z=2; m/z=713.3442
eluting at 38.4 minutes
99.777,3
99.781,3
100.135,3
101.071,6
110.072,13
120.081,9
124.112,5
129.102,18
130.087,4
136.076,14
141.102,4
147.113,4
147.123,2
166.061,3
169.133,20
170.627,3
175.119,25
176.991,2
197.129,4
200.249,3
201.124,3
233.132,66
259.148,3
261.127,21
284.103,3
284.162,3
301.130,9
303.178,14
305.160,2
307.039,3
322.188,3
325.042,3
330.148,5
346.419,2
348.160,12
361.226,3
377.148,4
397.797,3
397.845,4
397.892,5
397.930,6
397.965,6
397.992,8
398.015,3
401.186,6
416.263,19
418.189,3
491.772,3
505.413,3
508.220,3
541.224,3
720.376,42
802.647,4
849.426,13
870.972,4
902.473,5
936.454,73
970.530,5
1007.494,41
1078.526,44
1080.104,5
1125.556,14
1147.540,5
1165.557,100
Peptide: M(ox)ISAASEGGANVFR
Est. probability: 0.99
Theoretical neutral mass: 1424.6718 Da | Error: +1.4 ppm | Bond coverage: 8 of 13 | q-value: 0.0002 | Organism: Schistosoma mansoni
Annotated peaks:
99.777,3 = n/a
99.781,3 = n/a
100.135,3 = n/a
101.071,6 = n/a
110.072,13 = n/a
120.081,9 = imm(F)
124.112,5 = n/a
129.102,18 = n/a
130.087,4 = n/a
136.076,14 = n/a
141.102,4 = n/a
147.113,4 = n/a
147.123,2 = n/a
166.061,3 = n/a
169.133,20 = n/a
170.627,3 = n/a
175.119,25 = y1
176.991,2 = n/a
197.129,4 = b2-64
200.249,3 = n/a
201.124,3 = int. IS
233.132,66 = a2
259.148,3 = n/a
261.127,21 = b2
284.103,3 = n/a
284.162,3 = b3-64
301.130,9 = n/a
303.178,14 = n/a
305.160,2 = y2-17
307.039,3 = n/a
322.188,3 = y2
325.042,3 = n/a
330.148,5 = b3-18
346.419,2 = n/a
348.160,12 = b3
361.226,3 = n/a
377.148,4 = n/a
397.797,3 = n/a
397.845,4 = n/a
397.892,5 = n/a
397.930,6 = n/a
397.965,6 = n/a
397.992,8 = n/a
398.015,3 = n/a
401.186,6 = b4-18
416.263,19 = n/a
418.189,3 = n/a
491.772,3 = n/a
505.413,3 = n/a
508.220,3 = n/a
541.224,3 = n/a
720.376,42 = y7
802.647,4 = n/a
849.426,13 = y8
870.972,4 = n/a
902.473,5 = n/a
936.454,73 = y9
970.530,5 = n/a
1007.494,41 = y10
1078.526,44 = y11
1080.104,5 = n/a
1125.556,14 = n/a
1147.540,5 = y12-18
1165.557,100 = y12

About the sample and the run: Species: Schistosoma mansoni. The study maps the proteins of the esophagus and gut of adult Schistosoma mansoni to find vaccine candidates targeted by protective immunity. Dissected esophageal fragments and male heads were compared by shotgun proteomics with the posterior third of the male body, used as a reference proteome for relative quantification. The sample: material: esophageal fragment; time: adult, 45 days after mouse infection. Proteolytic enzyme: trypsin.